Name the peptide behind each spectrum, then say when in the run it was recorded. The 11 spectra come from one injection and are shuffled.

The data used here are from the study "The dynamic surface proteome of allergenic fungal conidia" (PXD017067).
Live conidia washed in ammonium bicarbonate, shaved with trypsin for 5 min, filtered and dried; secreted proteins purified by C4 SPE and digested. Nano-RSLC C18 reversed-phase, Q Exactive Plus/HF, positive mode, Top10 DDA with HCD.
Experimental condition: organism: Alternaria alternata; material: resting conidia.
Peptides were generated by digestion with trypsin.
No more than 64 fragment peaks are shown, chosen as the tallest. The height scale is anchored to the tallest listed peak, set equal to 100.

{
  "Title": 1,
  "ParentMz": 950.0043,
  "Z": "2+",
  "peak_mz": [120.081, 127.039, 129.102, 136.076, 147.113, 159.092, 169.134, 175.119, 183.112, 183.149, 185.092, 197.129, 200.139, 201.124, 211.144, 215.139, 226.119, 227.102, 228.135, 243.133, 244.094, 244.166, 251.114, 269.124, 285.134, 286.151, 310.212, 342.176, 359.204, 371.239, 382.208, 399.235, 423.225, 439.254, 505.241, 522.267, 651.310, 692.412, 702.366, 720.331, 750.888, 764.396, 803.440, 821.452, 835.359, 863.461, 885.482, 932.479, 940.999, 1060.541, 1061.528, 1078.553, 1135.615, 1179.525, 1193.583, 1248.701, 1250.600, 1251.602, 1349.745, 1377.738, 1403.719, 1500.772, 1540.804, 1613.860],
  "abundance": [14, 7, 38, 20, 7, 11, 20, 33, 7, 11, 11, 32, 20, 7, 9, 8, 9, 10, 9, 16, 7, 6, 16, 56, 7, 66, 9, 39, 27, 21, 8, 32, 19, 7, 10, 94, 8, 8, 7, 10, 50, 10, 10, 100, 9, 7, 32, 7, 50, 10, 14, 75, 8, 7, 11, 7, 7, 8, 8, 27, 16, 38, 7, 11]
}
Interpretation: ERLPPLDQSVIEYPSR (prob. 99%)
What each peak is: 821.45: b7 | 522.27: y4 | 1078.55: y9 | 286.15: b2 | 269.12: b2-NH3 | 750.89: y13(2+) | 941.00: prec-H2O(2+) | 342.18: y3-NH3 | 1500.77: y13 | 175.12: y1 | 399.24: b3 | 885.48: y15(2+) | 1377.74: b12 | 359.20: y3 | 371.24: a3 | 136.08: Imm-Y | 423.23: int PPLD | 243.13: int IE | 1403.72: y12 | 1061.53: y9-NH3 | 185.09: int PS | 1613.86: y14 | 1193.58: y10 | 183.15: int LP-CO | 505.24: y4-NH3 | 803.44: b7-H2O | 1060.54: y9-H2O | 764.40: y6 | 211.14: int LP | 1135.62: b10 | 215.14: int IE-CO | 651.31: y5 | 382.21: b3-NH3 | 1349.75: a12 | 932.48: b8-NH3 | 1248.70: b11 | 244.09: int DQ | 1540.80: b13 | 702.37: y12(2+) | 863.46: y7
tR = 36.1 min

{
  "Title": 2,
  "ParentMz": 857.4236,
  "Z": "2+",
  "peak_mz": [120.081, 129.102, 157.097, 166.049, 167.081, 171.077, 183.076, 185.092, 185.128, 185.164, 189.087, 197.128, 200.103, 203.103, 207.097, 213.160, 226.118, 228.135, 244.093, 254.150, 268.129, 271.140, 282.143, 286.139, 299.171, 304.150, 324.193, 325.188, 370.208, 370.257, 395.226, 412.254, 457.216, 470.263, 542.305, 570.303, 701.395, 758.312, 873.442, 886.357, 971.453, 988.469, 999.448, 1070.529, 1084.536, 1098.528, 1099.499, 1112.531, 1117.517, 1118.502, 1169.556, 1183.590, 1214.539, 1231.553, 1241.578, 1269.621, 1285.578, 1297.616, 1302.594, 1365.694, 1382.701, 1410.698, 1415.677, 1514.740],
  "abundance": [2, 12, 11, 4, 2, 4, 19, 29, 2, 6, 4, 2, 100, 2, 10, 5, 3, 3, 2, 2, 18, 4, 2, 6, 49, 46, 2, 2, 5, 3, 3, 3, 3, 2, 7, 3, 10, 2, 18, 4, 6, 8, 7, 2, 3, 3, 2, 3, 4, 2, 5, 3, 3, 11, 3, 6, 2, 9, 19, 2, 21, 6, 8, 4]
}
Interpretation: AQVIANEDGDRQIPST (prob. 99%)
What each peak is: 200.10: b2 | 299.17: b3 | 304.15: y3 | 185.09: int PS | 1382.70: a13 | 183.08: b2-NH3 | 1302.59: y12 | 873.44: y8 | 1231.55: y11 | 157.10: int PS-CO | 207.10: y2 | 701.40: y6 | 1297.62: b12 | 1415.68: y13 | 988.47: y9 | 185.16: int VI-CO | 1410.70: b13 | 286.14: y3-H2O | 1269.62: a12 | 1169.56: b11 | 213.16: int VI | 1117.52: y10 | 1514.74: y14 | 189.09: y2-H2O | 412.25: b4 | 228.14: int QV | 395.23: b4-NH3 | 457.22: int GDRQ | 282.14: b3-NH3 | 1099.50: y10-H2O | 244.09: int NE | 167.08: int PS-H2O | 185.13: int IA
tR = 23.1 min

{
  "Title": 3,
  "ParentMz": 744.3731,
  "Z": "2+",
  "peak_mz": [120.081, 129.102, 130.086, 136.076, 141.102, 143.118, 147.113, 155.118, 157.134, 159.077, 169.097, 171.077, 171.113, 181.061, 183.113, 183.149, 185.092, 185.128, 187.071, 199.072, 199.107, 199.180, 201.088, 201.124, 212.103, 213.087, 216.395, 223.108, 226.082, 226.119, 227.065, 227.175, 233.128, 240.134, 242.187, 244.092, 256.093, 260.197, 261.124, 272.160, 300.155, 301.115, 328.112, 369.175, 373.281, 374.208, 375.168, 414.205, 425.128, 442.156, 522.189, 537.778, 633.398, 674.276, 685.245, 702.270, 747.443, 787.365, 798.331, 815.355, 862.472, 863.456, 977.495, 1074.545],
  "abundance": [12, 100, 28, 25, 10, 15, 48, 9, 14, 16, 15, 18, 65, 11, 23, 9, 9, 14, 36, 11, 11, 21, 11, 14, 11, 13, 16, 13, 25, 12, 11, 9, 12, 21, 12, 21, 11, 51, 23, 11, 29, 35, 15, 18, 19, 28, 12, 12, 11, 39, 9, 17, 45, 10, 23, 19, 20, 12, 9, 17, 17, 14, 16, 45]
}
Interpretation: LGENPDDNPYIIK (prob. 99%)
What each peak is: 129.10: y1-H2O | 171.11: b2 | 260.20: y2 | 147.11: y1 | 1074.55: y9 | 633.40: y5 | 442.16: int NPDD | 301.12: int GEN | 300.16: b3 | 374.21: int PYI | 130.09: y1-NH3 | 136.08: Imm-Y | 747.44: y6 | 702.27: int PDDNPY | 373.28: y3 | 862.47: y7 | 537.78: y9(2+) | 977.50: y8 | 143.12: a2 | 328.11: int PDD | 375.17: int NPY | 242.19: y2-H2O | 272.16: a3
tR = 32.6 min

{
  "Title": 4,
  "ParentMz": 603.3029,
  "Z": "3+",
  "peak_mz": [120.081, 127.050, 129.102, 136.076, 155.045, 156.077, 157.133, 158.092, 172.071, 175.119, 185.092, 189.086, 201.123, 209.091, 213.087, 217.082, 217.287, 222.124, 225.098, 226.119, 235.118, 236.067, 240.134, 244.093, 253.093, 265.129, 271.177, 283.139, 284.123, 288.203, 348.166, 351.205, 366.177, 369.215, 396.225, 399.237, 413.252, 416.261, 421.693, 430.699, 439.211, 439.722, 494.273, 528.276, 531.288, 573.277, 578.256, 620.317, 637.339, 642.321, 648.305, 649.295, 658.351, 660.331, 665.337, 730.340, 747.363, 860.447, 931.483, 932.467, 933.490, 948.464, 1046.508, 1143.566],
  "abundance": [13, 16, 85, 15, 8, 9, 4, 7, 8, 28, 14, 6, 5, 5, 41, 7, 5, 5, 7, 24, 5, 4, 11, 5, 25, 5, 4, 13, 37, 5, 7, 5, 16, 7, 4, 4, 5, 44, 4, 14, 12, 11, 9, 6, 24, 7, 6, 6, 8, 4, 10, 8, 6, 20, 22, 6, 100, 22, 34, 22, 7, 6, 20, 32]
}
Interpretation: GNKIDHPDAISEDQLR (prob. 99%)
What each peak is: 747.36: y6 | 416.26: y3 | 213.09: int PD | 284.12: int PDA | 931.48: y8 | 1143.57: y10 | 175.12: y1 | 253.09: int DH | 531.29: y4 | 665.34: b6 | 860.45: y7 | 1046.51: y9 | 660.33: y5 | 366.18: int IDH | 185.09: int PD-CO | 430.70: b8-NH3(2+) | 283.14: b3-NH3 | 439.21: b8(2+) | 648.31: b6-NH3 | 494.27: int KIDH | 155.05: b2-NH3 | 172.07: b2 | 637.34: a6 | 217.08: int SE | 158.09: y1-NH3 | 225.10: int DH-CO | 189.09: int SE-CO | 730.34: y6-NH3 | 528.28: b5 | 288.20: y2 | 201.12: int IS | 244.09: int DQ | 413.25: b4 | 235.12: int HP | 396.23: b4-NH3 | 399.24: y3-NH3 | 642.32: y5-H2O | 271.18: y2-NH3
tR = 18.6 min

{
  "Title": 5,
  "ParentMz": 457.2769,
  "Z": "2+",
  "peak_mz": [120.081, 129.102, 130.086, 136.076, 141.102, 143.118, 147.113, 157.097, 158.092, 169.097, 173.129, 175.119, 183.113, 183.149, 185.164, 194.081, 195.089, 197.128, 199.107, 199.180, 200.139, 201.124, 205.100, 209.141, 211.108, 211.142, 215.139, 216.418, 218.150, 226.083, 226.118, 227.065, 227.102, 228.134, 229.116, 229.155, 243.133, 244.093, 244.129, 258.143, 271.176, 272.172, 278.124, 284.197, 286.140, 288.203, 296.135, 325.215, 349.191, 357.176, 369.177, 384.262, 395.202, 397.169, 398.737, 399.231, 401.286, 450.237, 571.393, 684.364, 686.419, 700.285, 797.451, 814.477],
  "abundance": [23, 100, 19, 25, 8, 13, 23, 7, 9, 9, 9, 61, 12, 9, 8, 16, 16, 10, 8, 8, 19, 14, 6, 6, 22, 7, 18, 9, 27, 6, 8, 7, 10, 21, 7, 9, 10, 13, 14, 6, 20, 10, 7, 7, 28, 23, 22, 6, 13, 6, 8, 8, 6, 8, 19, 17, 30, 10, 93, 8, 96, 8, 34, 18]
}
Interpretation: VQDGLIIR (prob. 99%)
What each peak is: 686.42: y6 | 571.39: y5 | 175.12: y1 | 797.45: y7-NH3 | 401.29: y3 | 286.14: int DGL | 288.20: y2 | 211.11: b2-NH3 | 228.13: b2 | 271.18: y2-NH3 | 398.74: y7-H2O(2+) | 200.14: a2 | 814.48: y7 | 399.23: y7-NH3(2+) | 244.09: int QD | 158.09: y1-NH3 | 384.26: y3-NH3 | 284.20: int GLI
tR = 25.3 min

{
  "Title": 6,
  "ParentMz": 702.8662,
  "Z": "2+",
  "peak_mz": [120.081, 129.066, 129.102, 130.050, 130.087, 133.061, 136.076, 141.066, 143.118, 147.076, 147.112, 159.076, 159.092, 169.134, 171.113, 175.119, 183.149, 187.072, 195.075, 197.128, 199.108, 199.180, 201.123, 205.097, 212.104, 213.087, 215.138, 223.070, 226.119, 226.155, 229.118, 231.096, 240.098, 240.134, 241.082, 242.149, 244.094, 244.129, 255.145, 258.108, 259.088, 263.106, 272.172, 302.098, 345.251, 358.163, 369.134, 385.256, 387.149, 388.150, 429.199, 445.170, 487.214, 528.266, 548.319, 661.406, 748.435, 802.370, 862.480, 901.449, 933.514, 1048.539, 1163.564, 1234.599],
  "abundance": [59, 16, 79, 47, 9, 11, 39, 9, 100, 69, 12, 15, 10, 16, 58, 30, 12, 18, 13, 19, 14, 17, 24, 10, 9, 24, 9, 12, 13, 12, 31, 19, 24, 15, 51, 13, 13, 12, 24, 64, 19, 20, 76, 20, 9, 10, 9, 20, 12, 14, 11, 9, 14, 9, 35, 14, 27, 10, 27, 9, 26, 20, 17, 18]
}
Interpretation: GIADDANSIYIPR (prob. 90%)
What each peak is: 143.12: a2 | 272.17: y2 | 171.11: b2 | 136.08: Imm-Y | 548.32: y4 | 175.12: y1 | 862.48: y7 | 748.44: y6 | 933.51: y8 | 255.15: y2-NH3 | 302.10: int ADD | 1048.54: y9 | 385.26: y3 | 1234.60: y11 | 1163.56: y10 | 661.41: y5 | 242.15: b3
tR = 37.0 min

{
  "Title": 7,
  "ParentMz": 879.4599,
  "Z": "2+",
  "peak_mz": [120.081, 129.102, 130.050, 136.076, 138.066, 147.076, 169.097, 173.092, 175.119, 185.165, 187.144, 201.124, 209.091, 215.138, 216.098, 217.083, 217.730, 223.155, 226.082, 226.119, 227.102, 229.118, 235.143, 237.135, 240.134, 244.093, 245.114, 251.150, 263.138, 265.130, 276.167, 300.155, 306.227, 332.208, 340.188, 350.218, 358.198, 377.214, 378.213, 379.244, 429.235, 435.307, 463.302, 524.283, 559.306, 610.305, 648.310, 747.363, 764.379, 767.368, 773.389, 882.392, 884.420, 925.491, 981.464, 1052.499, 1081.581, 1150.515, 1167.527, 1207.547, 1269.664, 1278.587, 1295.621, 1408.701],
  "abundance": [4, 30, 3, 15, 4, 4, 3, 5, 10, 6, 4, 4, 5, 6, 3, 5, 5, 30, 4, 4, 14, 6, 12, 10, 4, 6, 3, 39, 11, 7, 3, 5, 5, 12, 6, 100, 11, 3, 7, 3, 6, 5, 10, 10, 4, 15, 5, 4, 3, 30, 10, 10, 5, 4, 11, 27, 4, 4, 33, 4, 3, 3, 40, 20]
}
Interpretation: IVHLKDAVDNEFTTR (prob. 99%)
What each peak is: 350.22: b3 | 1295.62: y11 | 251.15: int HL | 1167.53: y10 | 767.37: y6 | 223.16: int HL-CO | 1052.50: y9 | 1408.70: y12 | 332.21: b3-H2O | 981.46: y8 | 237.14: int VH | 882.39: y7 | 773.39: y13(2+) | 175.12: y1 | 524.28: y4 | 463.30: b4 | 185.17: a2 | 244.09: int NE | 435.31: a4 | 648.31: y11(2+) | 120.08: Imm-F | 226.08: int NE-H2O | 276.17: y2 | 1278.59: y11-NH3 | 216.10: int NE-CO | 377.21: y3 | 764.38: y13-H2O(2+) | 379.24: int HLK
tR = 25.0 min

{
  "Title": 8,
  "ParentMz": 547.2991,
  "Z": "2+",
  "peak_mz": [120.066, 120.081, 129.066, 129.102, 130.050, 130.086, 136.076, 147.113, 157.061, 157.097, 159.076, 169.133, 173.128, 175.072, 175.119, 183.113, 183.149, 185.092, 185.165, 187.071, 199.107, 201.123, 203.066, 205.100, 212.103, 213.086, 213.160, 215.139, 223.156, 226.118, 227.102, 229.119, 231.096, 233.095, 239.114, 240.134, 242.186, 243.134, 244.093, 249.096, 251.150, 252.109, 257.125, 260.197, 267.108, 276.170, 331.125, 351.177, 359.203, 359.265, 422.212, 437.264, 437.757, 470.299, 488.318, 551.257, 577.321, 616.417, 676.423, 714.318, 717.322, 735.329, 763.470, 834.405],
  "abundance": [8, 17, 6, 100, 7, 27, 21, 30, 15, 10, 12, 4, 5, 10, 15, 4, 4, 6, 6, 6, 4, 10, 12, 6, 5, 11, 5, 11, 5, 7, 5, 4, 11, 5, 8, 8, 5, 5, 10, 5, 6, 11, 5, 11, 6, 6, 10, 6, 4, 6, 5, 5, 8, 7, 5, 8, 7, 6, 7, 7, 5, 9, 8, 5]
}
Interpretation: SDQFKEVLK (prob. 99%)
What each peak is: 129.10: y1-H2O | 147.11: y1 | 130.09: y1-NH3 | 120.08: Imm-F | 203.07: b2 | 260.20: y2 | 331.13: b3 | 175.07: a2 | 735.33: b6 | 437.76: y7-NH3(2+) | 763.47: y6 | 470.30: y4-H2O | 359.27: y3 | 717.32: b6-H2O | 834.41: b7 | 437.26: y7-H2O(2+) | 242.19: y2-H2O
tR = 19.0 min

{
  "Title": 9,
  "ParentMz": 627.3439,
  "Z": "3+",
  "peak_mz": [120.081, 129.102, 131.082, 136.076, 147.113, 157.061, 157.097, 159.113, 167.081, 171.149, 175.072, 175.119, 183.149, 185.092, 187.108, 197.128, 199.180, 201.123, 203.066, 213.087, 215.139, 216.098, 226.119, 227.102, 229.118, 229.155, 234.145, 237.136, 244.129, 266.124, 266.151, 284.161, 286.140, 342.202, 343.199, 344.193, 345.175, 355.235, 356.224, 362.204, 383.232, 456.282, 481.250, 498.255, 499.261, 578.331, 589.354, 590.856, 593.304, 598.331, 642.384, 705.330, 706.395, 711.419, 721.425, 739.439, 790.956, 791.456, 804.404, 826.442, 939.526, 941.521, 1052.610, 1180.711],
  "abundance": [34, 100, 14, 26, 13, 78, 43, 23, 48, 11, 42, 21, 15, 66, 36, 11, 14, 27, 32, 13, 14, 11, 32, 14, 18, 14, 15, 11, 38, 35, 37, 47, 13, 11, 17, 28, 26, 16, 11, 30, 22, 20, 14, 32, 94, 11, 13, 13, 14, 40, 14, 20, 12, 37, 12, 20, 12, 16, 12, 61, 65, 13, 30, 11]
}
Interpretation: SDPSVVDKIIDIVHQSK (prob. 99%)
What each peak is: 129.10: y1-H2O | 499.26: y4 | 939.53: y8 | 826.44: y7 | 284.16: int PSV | 175.07: a2 | 598.33: y5 | 711.42: y6 | 266.15: int PSV-H2O | 203.07: b2 | 498.26: int PSVVD | 1052.61: y9 | 362.20: y3 | 344.19: y3-H2O | 345.18: y3-NH3 | 383.23: int PSVV | 456.28: int VDKI | 343.20: int VDK | 791.46: y14(2+)+i | 234.15: y2 | 481.25: y4-H2O | 147.11: y1 | 590.86: y10(2+) | 790.96: y14(2+) | 342.20: int IID | 1180.71: y10
tR = 41.9 min

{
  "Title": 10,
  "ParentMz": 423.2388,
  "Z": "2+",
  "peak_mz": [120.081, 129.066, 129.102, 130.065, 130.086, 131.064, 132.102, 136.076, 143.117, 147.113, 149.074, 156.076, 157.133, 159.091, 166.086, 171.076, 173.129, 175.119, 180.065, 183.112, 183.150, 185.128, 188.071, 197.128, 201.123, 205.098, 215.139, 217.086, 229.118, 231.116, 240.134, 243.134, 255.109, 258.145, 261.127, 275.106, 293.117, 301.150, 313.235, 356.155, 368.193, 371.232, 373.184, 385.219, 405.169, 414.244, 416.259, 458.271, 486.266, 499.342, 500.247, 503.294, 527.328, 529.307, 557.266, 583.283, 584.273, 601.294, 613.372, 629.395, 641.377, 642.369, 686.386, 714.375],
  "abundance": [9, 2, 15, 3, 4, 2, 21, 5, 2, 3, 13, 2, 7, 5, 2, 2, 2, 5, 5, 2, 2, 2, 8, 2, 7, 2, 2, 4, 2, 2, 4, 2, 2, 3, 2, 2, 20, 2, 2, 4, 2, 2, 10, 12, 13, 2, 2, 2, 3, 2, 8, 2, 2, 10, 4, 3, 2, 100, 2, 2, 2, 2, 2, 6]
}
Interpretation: TDRIDIL (prob. 95%)
What each peak is: 601.29: b5 | 132.10: y1 | 385.22: int DRI | 373.18: b3 | 500.25: int DRID | 201.12: int ID-CO | 714.38: b6 | 356.16: b3-NH3 | 583.28: b5-H2O | 486.27: b4 | 229.12: int ID | 686.39: a6 | 584.27: b5-NH3 | 629.40: y5 | 458.27: a4 | 301.15: b5(2+)
tR = 32.2 min

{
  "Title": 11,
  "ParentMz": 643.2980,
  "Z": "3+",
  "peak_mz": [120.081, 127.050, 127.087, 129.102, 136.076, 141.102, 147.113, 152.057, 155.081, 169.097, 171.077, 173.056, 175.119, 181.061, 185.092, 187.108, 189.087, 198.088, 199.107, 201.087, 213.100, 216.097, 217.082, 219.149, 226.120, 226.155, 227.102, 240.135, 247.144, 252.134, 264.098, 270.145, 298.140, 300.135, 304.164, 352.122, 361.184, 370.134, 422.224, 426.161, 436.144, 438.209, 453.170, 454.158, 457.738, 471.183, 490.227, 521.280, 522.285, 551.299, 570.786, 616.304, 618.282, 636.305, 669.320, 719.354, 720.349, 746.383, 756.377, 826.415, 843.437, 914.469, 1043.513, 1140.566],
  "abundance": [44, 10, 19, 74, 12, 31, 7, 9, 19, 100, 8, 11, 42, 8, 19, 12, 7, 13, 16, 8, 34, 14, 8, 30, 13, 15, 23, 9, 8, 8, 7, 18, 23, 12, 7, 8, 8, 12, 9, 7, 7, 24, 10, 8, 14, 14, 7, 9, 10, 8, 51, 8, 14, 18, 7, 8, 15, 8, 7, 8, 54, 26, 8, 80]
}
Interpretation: GDNTTPAMPEAPKQEADR (prob. 99%)
What each peak is: 1140.57: y10 | 843.44: y7 | 570.79: y10(2+) | 175.12: y1 | 914.47: y8 | 298.14: int PEA | 270.15: int TPA | 636.31: y11(2+) | 720.35: y13(2+) | 457.74: y8(2+) | 618.28: y5 | 471.18: b5-H2O | 370.13: b4-H2O | 173.06: b2 | 422.22: y7(2+) | 746.38: y6 | 361.18: y3 | 826.42: y7-NH3 | 1043.51: y9 | 252.13: int TPA-H2O | 490.23: y4 | 669.32: int PKQEAD
tR = 18.1 min